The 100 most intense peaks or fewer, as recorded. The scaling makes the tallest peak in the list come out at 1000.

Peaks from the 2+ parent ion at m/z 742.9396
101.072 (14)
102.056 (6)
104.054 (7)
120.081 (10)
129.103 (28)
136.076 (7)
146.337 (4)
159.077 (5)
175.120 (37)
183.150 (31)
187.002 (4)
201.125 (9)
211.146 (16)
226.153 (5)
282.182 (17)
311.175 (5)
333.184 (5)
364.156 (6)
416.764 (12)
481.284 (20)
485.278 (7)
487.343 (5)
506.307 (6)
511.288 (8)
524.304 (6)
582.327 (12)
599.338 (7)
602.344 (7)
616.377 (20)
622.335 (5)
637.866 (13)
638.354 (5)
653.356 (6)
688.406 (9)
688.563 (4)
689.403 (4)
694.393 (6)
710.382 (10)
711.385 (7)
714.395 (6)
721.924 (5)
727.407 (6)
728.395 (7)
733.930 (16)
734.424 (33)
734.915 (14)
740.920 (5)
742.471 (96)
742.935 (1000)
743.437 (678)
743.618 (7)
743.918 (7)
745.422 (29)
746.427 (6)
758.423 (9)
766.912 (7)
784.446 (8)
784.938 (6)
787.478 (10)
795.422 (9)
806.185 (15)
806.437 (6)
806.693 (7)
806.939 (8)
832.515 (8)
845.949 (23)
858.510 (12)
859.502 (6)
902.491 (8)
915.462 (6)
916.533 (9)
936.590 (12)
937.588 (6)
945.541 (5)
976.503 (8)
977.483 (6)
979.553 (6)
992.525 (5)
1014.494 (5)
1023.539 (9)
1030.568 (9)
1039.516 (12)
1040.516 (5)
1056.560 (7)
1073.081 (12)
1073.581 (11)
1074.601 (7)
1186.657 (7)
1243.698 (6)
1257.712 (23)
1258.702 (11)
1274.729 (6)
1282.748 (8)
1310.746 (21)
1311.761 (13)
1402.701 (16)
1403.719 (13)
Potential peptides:
1. PIAIEEGLRFAIR: 99%
Theoretical neutral mass: 1483.8511 Da
Error: +9.1 ppm
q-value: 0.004
Residues whose order the peaks leave open: I4-E5, L8-R9, F10-A11
What each peak is:
m/z 175.120: y1
m/z 506.307: y4
m/z 832.515: y7
m/z 416.764: y7 2+
m/z 481.284: y8 2+
m/z 602.344: y10 2+
m/z 1274.729: y11
m/z 637.866: y11 2+
m/z 694.393: y12 2+
m/z 211.146: b2
m/z 282.182: b3
m/z 524.304: b5
m/z 653.356: b6
m/z 710.382: b7
m/z 979.553: b9
m/z 599.338: b11 2+
m/z 1310.746: b12
m/z 1186.657: y10-NH3
m/z 1257.712: y11-NH3
m/z 183.150: a2
m/z 1282.748: a12
m/z 733.930: p-H2O 2+
m/z 734.424: p-NH3 2+
m/z 742.935: p 2+
m/z 102.056: imm(E)
m/z 120.081: imm(F)
m/z 711.385: b7 M+1
m/z 743.437: p 2+ M+1

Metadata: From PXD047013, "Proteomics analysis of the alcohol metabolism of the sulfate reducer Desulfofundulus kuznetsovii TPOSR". Derived from Desulfofundulus sp. TPOSR. Conditions of this sample: strain: TPOSR (DSM 110707); genome: GCF_011393055.1; material: cells; treatment: lactate (20 mM) as electron donor; time: mid-exponential phase. Digested with trypsin. Fragmentation was carried out by HCD, with Orbitrap Exploris 480 as the instrument.